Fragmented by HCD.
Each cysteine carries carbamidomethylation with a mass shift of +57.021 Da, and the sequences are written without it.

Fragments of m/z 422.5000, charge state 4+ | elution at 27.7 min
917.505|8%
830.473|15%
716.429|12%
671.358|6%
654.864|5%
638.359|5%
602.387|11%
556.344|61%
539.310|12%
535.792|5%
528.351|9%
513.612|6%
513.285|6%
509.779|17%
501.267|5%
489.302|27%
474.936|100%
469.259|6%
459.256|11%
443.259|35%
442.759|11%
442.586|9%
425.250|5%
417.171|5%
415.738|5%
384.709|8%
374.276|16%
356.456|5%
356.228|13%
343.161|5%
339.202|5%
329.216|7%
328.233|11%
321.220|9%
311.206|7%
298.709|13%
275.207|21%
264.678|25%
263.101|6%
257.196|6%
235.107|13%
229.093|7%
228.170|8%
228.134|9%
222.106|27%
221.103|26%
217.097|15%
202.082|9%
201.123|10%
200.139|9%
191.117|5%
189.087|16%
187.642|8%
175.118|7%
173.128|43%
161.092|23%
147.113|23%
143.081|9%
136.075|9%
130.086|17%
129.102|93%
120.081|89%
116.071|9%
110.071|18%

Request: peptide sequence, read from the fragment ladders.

Precursor at m/z 422.5000 and 4+, hence neutral mass 1685.971 Da.

y-ion series, C-terminus onward, starting at 19.018 (water plus a proton):
y1 147.113: +128.095 = K
y2 275.207: +128.094 = K
y3 374.276: +99.069 = V
y4 489.302: +115.026 = D
y5 602.387: +113.085 = L/I
y6 716.429: +114.042 = N
y7 830.473: +114.044 = N
y8 917.505: +87.032 = S
From the last y ion to the intact peptide (MH+): 769.47 = residues left unassigned

b series (read from the N-terminus; start 1.007, a proton):
b2 201.123: +200.116 = a gap, perhaps L/I + S, or T + V
b3 329.216: +128.093 = K
b4 443.259: +114.043 = N
b5 556.344: +113.085 = L/I

From b 556.344, y 917.505 and the neutral mass: 214.14 = a gap, perhaps L/I + T

Putting the steps together: [200.116]KNL[214.14]SNNLDVKK. This is not a full sequence. Any L could be I.

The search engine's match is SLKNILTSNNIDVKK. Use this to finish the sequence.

The gap of 200.116 is SL, calculated 200.116.
The gap of 214.14 is LT, calculated 214.132.
The peptide's calculated mass is 1685.968 Da.

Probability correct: 99%
Peak assignments: 129.102 (y1-H2O), 130.086 (y1-NH3), 147.113 (y1), 173.128 (a2), 187.642 (y3 2+), 201.123 (b2), 257.196 (y2-H2O), 275.207 (y2), 311.206 (b3-H2O), 329.216 (b3), 343.161 (int. NID), 356.228 (int. LKN), 374.276 (y3), 415.738 (y7 2+), 417.171 (int. TSNN), 425.250 (b4-H2O), 443.259 (b4), 459.256 (y8 2+), 489.302 (y4), 501.267 (y9-NH3 2+), 509.779 (y9 2+), 528.351 (a5), 556.344 (b5), 602.387 (y5), 716.429 (y6), 830.473 (y7), 917.505 (y8)